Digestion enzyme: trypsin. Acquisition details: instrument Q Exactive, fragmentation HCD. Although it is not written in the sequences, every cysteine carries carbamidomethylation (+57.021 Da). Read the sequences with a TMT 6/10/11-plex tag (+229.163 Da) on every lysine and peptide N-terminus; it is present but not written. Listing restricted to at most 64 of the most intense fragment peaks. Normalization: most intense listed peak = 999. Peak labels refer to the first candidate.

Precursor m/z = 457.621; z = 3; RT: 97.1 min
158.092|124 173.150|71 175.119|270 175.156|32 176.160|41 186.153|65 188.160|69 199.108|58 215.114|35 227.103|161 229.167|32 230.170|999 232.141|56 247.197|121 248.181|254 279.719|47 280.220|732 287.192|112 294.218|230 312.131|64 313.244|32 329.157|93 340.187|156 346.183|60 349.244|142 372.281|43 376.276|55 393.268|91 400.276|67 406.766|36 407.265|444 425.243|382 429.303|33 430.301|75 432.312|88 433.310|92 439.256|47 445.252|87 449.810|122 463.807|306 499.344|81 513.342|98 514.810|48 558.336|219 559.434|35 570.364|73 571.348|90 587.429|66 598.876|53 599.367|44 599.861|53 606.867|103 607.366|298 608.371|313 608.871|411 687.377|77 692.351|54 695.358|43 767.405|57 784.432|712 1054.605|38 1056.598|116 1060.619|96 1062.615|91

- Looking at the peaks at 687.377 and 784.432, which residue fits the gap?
  The difference is 97.055, which corresponds to proline (P), residue mass 97.053.

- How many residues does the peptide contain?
  Residues: 8.

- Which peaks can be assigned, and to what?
  * 175.119 = y1 +R
* 232.141 = y2 +G
* 346.183 = y3 +N
* 445.252 = y4 +V
* 558.336 = y5 +L
* 687.377 = y6 +E
* 784.432 = y7 +P
* 587.429 = b1 +K
* 294.218 = b1^2+
* 407.265 = b3^2+ +PE
* 463.807 = b4^2+ +L
* 513.342 = b5^2+ +V
* 570.364 = b6^2+ +N
* 598.876 = b7^2+ +G
* 158.092 = y1-NH3
* 215.114 = y2-NH3
* 329.157 = y3-NH3
* 767.405 = y7-NH3
* 559.434 = a1
* 340.187 = int. PEL
* 439.256 = int. PELV
* 230.170 = tag ion

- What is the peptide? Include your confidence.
    KPELVNGR - 99%